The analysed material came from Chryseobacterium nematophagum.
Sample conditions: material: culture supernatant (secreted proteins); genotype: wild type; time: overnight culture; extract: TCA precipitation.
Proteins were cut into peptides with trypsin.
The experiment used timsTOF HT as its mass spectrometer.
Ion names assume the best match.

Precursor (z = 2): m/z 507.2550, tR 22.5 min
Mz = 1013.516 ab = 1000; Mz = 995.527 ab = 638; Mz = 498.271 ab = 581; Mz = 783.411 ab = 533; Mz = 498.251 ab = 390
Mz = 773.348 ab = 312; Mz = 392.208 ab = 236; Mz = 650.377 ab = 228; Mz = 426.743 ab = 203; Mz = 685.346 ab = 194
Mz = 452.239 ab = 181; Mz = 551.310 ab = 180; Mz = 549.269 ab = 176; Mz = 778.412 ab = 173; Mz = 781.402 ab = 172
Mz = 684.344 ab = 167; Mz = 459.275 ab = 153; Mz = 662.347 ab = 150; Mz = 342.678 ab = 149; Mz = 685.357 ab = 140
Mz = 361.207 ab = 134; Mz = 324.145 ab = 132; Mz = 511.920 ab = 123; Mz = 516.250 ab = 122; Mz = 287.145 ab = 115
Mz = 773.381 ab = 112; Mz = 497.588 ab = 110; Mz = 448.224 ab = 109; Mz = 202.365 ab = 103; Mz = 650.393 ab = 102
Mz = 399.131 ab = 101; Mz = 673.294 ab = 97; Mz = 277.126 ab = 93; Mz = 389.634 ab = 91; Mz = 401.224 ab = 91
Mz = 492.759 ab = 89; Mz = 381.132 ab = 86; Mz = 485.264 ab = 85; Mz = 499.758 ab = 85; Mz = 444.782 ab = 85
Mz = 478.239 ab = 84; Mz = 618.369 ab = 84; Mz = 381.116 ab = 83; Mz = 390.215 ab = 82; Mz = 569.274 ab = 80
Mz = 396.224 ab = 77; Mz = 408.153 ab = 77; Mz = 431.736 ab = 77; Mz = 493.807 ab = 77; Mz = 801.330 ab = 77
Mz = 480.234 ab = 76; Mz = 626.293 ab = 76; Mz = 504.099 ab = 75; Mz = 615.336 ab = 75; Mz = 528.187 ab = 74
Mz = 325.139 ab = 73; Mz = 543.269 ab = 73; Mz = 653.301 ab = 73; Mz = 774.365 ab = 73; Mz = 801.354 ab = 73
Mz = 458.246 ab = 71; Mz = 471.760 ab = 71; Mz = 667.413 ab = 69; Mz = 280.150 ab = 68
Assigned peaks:
mz,ion
361.207,y3
498.271,y4
684.344,y5
342.678,y5 2+
783.411,y6
392.208,y6 2+
516.250,b4
653.301,b5
781.402,b6
448.224,y7-NH3 2+
431.736,b7-H2O 2+
498.251,p-H2O 2+
452.239,int. WHK
551.310,int. VWHK
Leading candidate: TQ[+0.9840]VWHKVD (0.98)
Modifications: deamidation on Q2 | Elemental formula: C46H68N12O14 | Precursor mass error: -2.3 ppm | Bond coverage: 5 of 7 | Order taken from the database: T1-Q2, V7-D8